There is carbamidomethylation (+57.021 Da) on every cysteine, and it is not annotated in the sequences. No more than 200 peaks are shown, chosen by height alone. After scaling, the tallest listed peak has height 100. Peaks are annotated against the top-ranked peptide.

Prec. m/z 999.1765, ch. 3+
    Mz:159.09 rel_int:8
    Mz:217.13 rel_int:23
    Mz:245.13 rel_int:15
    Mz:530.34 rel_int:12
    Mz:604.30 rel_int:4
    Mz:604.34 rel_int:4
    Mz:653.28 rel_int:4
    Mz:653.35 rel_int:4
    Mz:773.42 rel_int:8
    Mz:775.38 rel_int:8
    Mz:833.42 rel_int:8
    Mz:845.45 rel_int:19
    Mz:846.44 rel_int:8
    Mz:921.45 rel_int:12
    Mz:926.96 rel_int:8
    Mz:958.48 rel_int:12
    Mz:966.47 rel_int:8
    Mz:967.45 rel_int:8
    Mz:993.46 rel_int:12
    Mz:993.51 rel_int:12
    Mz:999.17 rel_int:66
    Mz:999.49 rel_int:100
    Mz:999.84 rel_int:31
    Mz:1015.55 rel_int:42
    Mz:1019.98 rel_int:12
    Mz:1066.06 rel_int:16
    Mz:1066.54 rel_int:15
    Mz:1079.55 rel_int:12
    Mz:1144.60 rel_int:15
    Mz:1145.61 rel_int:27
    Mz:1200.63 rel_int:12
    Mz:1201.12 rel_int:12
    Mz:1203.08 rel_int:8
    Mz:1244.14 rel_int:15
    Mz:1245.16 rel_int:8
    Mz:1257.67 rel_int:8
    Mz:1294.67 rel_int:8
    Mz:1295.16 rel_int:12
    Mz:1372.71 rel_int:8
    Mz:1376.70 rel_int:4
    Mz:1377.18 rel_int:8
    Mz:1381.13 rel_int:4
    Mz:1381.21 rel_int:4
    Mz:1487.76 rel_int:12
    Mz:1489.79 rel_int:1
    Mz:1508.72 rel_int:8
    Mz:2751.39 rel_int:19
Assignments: 1015.55 -> y8+; 2751.39 -> y24+; 1066.06 -> y18++; 245.13 -> b2+; 1144.60 -> y9+; 1244.14 -> y22++; 530.34 -> y4+; 993.51 -> precursor-NH3+++; 1200.63 -> y21++; 1487.76 -> y12+; 773.42 -> y6+; 1257.67 -> y10+; 1294.67 -> y23++
Sequence: MIYTSGVIGDITKEETLEELQDNKLR (very likely, 90%)
PTMs: none; Chemical formula: C129H215N33O46S; Monoisotopic mass: 2994.5220 Da; Mass error: -4.8 ppm; Share of listed intensity explained: 29%; Cleavages seen: 11 of 25; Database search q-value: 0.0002

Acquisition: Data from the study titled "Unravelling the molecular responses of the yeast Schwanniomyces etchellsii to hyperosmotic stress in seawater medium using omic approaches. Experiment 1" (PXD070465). Experimental condition: organism: Schwanniomyces etchellsii; strain: CECT 11406; material: yeast cells. The sample was digested using trypsin. Note that the instrument was TripleTOF 6600+.